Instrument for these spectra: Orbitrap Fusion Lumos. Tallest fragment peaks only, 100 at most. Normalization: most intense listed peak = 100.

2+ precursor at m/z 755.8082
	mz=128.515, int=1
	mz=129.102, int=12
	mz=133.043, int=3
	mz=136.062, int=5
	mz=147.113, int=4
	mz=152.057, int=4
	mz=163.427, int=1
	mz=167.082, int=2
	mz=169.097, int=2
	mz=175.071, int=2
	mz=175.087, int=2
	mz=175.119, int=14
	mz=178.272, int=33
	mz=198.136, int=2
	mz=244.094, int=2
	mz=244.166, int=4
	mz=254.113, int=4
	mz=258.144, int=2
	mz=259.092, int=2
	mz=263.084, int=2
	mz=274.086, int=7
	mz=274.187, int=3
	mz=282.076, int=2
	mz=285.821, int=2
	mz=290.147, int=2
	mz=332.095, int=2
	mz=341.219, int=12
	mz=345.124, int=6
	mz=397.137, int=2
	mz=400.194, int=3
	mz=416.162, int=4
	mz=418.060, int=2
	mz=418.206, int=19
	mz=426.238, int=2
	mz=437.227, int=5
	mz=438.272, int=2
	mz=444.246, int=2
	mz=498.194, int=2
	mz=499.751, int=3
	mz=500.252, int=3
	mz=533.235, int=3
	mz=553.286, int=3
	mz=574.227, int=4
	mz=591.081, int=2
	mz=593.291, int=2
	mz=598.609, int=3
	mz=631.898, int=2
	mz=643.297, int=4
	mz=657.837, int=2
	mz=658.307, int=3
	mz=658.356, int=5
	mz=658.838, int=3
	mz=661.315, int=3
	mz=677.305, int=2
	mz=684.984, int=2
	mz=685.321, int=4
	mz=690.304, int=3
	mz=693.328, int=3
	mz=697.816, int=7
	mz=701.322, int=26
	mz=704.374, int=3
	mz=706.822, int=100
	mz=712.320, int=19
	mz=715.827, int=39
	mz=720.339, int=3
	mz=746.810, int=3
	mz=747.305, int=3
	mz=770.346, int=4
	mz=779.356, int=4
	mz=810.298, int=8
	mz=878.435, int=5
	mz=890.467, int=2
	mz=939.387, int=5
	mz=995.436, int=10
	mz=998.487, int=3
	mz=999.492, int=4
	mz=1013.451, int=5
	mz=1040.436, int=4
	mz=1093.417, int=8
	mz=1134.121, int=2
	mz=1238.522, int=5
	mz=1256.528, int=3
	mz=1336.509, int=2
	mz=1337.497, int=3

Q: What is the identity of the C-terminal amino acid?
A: That is arginine (R).

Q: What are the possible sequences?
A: (+42.01)-AC(+57.02)AAARS(+79.97)PADQDR
Estimated probability: 0.99

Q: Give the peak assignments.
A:
133.043: immonium C(cam)
169.097: int PA
175.119: y_1
244.094: int DQ
274.086: b_2
290.147: y_2
345.124: b_3
397.137: b_7-NH3 2+
400.194: y_3-H2O
416.162: b_4
418.206: y_3
533.235: y_4
643.297: b_6
701.322: y_6
706.822: p-H3PO4 2+
712.320: b_7-H3PO4
746.810: p-H2O 2+
747.305: p-H2O 2+ M+1
770.346: y_7-H3PO4
810.298: b_7
995.436: b_10-H3PO4
1093.417: b_10
1238.522: b_12-H3PO4
1336.509: b_12
1337.497: b_12 M+1

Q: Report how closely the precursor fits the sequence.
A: The error is -0.9 ppm relative to the theoretical m/z of 755.8089.

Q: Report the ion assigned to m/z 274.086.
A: The annotation at m/z 274.086 is b_2, which stands for the first 2 residues (AC), charge 1+.

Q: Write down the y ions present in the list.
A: y1, y2, y3, y4 and y6.

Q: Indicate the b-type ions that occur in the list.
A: b2, b3, b4, b6, b7, b10 and b12.